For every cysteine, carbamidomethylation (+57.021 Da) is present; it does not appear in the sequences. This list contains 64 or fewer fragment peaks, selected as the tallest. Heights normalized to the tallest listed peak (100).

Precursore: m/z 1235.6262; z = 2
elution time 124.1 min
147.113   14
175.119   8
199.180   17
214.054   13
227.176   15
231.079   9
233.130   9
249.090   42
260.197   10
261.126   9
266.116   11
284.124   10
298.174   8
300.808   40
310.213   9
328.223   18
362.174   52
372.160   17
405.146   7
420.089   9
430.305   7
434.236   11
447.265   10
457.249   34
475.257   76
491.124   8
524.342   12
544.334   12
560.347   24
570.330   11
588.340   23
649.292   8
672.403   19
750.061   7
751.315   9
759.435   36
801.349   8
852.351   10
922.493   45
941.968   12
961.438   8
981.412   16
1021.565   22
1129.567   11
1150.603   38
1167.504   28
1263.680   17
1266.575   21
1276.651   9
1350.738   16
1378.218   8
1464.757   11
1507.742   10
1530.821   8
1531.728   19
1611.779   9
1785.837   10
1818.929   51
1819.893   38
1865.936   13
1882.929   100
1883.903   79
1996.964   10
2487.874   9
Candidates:
1) IITM[+15.9949]LPSSM[+15.9949]NSIEVYSGANGILK 90%
Formula: C107H180N26O36S2
Precursor error: -4.7 ppm
Matched intensity: 64%
Backbone bonds with an ion: 17 of 22
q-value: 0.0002
Protein: 3-hydroxyisobutyrate dehydrogenase, mitochondrial (Hibadh, P29266)
Position in protein: 98-120
Protein's organism: Rattus norvegicus
Fragment matches: 1882.929 (y18); 475.257 (b4); 362.174 (int ITM[+15.9949]); 1818.929 (y18-CH4SO); 922.493 (y9); 249.090 (int TM[+15.9949]); 1150.603 (y11); 759.435 (y8); 457.249 (b4-H2O); 560.347 (a5); 588.340 (b5); 1021.565 (y10); 1531.728 (b14-NH3); 672.403 (y7); 328.223 (b3); 1263.680 (y12); 199.180 (a2); 1350.738 (y13); 227.176 (b2); 147.113 (y1); 524.342 (b5-CH4SO); 941.968 (y18(2+)); 570.330 (b5-H2O); 1464.757 (y14); 447.265 (a4); 260.197 (y2); 1785.837 (y17); 1611.779 (y15); 261.126 (int M[+15.9949]L); 310.213 (b3-H2O); 231.079 (int TM[+15.9949]-H2O); 233.130 (int M[+15.9949]L-CO); 298.174 (int LPS); 430.305 (y4)

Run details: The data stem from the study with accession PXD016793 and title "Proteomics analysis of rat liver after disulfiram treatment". Source organism: Rattus norvegicus. The study asks how long-term dietary disulfiram changes the liver proteome in relation to its anti-obesity effects. Male Sprague-Dawley rats were fed standard diet alone or supplemented with a low or high dose of disulfiram for 12 weeks (8 per group). Livers were analysed by label-free proteomics. Recorded for this sample: strain: Sprague-Dawley; material: liver; treatment: none (standard diet alone); dose: 0 mg/kg body weight; medium: standard diet; time: 12 weeks. Proteins were digested with trypsin. The peptide ions were fragmented by HCD; the mass spectrometer was Q Exactive.